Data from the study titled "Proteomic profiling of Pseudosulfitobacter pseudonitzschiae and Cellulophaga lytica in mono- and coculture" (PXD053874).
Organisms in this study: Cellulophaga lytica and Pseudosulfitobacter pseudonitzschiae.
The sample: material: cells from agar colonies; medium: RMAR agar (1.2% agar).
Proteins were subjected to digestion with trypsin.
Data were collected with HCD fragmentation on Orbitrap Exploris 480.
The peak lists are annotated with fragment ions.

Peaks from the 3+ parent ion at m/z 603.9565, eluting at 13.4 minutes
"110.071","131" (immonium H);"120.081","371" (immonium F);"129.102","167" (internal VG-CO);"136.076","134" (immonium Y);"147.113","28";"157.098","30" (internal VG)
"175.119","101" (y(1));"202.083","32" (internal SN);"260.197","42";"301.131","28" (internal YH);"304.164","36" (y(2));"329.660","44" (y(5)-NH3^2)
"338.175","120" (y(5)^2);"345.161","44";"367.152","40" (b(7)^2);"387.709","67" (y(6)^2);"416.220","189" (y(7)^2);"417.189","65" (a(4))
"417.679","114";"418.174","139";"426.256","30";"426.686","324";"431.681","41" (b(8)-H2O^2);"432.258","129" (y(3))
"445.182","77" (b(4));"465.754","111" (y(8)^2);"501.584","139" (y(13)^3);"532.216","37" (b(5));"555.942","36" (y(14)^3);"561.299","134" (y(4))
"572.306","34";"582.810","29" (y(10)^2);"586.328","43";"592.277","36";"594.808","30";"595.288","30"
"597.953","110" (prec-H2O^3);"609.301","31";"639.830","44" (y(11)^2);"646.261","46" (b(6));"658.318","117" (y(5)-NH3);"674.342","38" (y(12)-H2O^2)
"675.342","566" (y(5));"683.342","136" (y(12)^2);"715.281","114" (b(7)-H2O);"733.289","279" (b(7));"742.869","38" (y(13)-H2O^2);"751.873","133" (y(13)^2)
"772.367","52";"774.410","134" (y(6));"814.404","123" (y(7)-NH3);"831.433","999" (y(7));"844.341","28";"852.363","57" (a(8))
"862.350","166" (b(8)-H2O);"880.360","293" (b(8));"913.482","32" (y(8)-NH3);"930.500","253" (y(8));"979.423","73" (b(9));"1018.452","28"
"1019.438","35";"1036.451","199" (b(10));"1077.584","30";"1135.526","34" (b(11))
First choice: GSYHSNSFVGVNEKER (99%)
Modified residues: none
Formula: C77H116N24O27
Theoretical neutral mass: 1808.8442 Da
Error: +1.9 ppm
Matched intensity: 85%
Cleavages seen: 14 of 15
Protein match: Peptidase S9B dipeptidylpeptidase IV domain protein (Celly_3205, F0REK7)